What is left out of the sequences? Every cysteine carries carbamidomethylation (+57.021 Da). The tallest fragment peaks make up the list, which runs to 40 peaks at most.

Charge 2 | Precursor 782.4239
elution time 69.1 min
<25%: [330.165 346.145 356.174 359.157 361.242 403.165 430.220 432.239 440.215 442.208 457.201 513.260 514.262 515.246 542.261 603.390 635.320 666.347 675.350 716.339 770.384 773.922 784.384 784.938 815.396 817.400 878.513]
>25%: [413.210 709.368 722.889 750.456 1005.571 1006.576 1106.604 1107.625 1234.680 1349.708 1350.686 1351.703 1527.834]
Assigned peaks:
b3: 330.165
y3: 361.242
b5-H2O: 440.215
y13-H2O++: 666.347
y13++: 675.350
y14-H2O++: 722.889
precursor-NH3++: 773.922
b9: 815.396
y9: 1005.571
y9 iso1: 1006.576
y10: 1106.604
y12: 1234.680
y13: 1349.708
Interpretation: TIDGATGAQFLQTLK 90%
Formula: C69H114N18O23; Theoretical neutral mass: 1562.8304 Da; Precursor mass error: +1.8 ppm; Bond coverage: 6 of 14; Order not fixed by the main ion series: T1-I2, G4-A5, G7-Q9, F10-Q12, T13-K15

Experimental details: Sampled organism(s): Flavobacterium johnsoniae. Conditions of this sample: medium: CYE medium. The protease used was trypsin. The measurements were made on timsTOF Pro.